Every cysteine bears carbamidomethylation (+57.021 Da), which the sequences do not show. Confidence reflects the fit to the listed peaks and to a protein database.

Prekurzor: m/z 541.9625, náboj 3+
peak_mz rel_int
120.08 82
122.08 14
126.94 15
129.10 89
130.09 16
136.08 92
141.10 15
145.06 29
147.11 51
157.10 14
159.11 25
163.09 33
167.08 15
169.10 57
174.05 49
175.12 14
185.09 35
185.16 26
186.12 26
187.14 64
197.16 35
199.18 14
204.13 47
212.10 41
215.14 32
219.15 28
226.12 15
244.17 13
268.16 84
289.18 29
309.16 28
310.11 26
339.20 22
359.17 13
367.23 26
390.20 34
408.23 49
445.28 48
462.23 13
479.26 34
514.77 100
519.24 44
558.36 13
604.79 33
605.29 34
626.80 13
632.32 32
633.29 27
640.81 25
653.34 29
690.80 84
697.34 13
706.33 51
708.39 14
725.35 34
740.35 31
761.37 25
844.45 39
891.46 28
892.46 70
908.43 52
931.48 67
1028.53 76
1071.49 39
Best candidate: ASAPAVVPSGDNIGVAAK
Reliability: probable
Formula: C70H118N20O24 | Monoisotopic mass: 1622.8628 Da | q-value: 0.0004 | Stretches of unproven order: A1-V7, G10-N12, G14-V15
Peaks accounted for: 514.77 (y11^2+), 129.10 (y1-H2O), 268.16 (int. PAV), 1028.53 (y11), 931.48 (y10), 147.11 (y1), 445.28 (y5), 212.10 (b3-H2O), 844.45 (y9), 479.26 (b6-H2O), 289.18 (y3), 309.16 (b4-H2O), 367.23 (int. PAVV), 339.20 (int. APAV), 130.09 (y1-NH3), 558.36 (y6)

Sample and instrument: Digestion was done with trypsin. Ion dissociation was performed by HCD.